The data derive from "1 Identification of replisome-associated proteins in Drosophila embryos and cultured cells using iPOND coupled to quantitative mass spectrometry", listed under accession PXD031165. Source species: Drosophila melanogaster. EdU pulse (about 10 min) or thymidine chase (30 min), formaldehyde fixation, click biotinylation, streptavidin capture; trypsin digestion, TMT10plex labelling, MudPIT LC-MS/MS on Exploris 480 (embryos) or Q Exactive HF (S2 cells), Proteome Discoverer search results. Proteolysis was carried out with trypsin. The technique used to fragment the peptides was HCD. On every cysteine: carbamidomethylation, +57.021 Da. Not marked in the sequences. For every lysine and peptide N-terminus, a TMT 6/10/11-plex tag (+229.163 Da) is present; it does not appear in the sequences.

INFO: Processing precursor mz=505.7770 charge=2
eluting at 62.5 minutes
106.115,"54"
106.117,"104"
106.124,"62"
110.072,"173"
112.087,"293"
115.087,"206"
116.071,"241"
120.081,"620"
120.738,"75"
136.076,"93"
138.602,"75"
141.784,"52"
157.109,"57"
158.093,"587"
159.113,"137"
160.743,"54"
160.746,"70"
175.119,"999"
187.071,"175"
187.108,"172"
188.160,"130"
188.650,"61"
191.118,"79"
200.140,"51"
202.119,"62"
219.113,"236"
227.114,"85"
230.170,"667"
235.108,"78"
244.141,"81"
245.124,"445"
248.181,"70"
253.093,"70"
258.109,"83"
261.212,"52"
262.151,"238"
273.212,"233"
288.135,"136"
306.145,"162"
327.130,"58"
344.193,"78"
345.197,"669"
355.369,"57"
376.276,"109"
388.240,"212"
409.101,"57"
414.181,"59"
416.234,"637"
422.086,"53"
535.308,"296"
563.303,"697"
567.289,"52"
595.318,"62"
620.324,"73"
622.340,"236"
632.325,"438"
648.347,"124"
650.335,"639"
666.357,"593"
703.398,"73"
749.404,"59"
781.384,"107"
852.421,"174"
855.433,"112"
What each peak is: y1 at 175.12, y2 at 262.15, y5 at 595.32, y6 at 666.36, b1 at 345.20, b2 at 416.23, b3 at 563.30, b4 at 650.34, b5 at 749.40, y1-18 at 157.11, y1-17 at 158.09, y2-18 at 244.14, y2-17 at 245.12, y3-17 at 344.19, y6-18 at 648.35, b4-18 at 632.33, a2 at 388.24, a3 at 535.31, a4 at 622.34, int(SV-28) at 159.11, int(SV) at 187.11, int(AF-28) at 191.12, int(AF) at 219.11, int(FS) at 235.11, int(AFS-18) at 288.14, int(AFS) at 306.15, imm R-17 at 112.09, imm F at 120.08, tag ion at 230.17
Candidate: DAFSVSR
Probability: 0.99
Alternatives: nothing close
Matched intensity: 75%
Backbone bonds with an ion: 6 of 6
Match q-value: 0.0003
Protein: Protein mahjong (mahj, Q9W2F2)
Measured neutral mass: 1009.539 Da